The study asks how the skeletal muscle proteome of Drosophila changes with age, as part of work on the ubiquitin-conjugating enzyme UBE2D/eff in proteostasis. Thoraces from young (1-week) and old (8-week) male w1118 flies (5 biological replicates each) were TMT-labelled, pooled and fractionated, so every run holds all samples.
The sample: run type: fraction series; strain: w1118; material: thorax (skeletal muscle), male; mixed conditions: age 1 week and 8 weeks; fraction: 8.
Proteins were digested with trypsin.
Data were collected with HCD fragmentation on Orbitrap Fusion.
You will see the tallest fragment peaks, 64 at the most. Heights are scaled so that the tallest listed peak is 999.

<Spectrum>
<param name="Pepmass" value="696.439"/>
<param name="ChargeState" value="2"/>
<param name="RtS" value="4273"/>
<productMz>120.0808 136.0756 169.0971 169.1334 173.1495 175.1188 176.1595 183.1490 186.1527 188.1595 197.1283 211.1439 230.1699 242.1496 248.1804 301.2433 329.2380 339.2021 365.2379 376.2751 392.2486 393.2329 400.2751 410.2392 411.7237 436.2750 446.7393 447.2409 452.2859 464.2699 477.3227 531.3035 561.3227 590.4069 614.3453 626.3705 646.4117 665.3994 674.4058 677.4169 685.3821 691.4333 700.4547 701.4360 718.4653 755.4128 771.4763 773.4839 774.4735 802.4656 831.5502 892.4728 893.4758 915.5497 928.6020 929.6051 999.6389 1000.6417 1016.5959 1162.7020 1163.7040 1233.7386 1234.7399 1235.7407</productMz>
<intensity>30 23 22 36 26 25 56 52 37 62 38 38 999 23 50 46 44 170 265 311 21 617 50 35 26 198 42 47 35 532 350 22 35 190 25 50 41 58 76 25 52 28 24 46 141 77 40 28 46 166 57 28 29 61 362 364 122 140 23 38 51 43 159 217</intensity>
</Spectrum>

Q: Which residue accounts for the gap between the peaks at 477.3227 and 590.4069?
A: The gap is 113.0842, which matches leucine or isoleucine (L/I), residue mass 113.0841.

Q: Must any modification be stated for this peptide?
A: Yes. What should be reported: a TMT 6/10/11-plex tag on the N-terminus and a TMT 6/10/11-plex tag on K8.

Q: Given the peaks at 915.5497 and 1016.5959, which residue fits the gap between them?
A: It works out to 101.0462, which fits threonine (T) (residue mass 101.0477).

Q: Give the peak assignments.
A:
ion	m/z
Imm-Y	136.0756
int AP	169.0971
int PL-CO	183.1490
int PL	211.1439
intact tag	230.1699
int LQ	242.1496
int PLQ	339.2021
a1	365.2379
y1	376.2751
b1	393.2329
int APLQ	410.2392
a2	436.2750
int PLQI	452.2859
b2	464.2699
y2	477.3227
b3	561.3227
y3	590.4069
a4	646.4117
b4	674.4058
y4-H2O	700.4547
y4-NH3	701.4360
y4	718.4653
a5	774.4735
b5	802.4656
y5	831.5502
b6	915.5497
y6	928.6020
y6 isotope	929.6051
y7	999.6389
y7 isotope	1000.6417
b7	1016.5959

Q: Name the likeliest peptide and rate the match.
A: [TMT6plex]-YAPLQITK[TMT6plex] (confidence 0.99)

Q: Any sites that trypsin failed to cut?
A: It has none.